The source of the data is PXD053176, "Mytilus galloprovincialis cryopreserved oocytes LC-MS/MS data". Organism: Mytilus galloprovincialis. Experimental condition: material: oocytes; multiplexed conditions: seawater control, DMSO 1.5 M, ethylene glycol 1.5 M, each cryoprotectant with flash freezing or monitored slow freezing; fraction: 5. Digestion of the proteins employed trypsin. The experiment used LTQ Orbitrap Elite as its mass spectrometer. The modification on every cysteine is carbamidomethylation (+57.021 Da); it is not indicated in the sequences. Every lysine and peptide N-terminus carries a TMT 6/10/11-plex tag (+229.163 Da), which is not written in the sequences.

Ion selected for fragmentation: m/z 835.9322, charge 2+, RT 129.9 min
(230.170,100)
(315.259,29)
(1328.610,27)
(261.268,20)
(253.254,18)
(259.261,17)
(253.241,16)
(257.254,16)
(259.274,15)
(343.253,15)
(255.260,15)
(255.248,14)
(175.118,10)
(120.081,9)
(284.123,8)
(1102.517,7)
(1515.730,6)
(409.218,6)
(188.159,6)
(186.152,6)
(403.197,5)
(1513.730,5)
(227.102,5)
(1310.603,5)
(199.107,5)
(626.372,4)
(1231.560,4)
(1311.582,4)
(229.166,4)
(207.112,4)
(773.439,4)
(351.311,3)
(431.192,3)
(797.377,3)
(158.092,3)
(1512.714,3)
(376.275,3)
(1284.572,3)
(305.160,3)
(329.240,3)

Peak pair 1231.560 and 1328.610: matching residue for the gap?
The gap equals 97.050 and corresponds to proline (P), which has a residue mass of 97.053.

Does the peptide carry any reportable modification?
None.

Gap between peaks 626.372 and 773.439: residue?
Taking the difference yields 147.067, in agreement with phenylalanine (F), residue mass 147.068.

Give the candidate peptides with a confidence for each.
- IPEGFTSTAESFR [almost certain, 99%]

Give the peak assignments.
immonium F at 120.081, y1-NH3 at 158.092, y1 at 175.118, whole tag at 230.170, int. PEG at 284.123, y2-NH3 at 305.160, a1 at 315.259, b1 at 343.253, y3 at 409.218, int. PEGF at 431.192, b4 at 626.372, b5 at 773.439, y7 at 797.377, y10 at 1102.517, y11 at 1231.560, y12-H2O at 1310.603, y12-NH3 at 1311.582, y12 at 1328.610

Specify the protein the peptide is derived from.
Elapor1-like galactose binding domain-containing protein (MGAL_10B009604, A0A8B6GW34), residues 106 to 118.

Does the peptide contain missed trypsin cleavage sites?
No, none.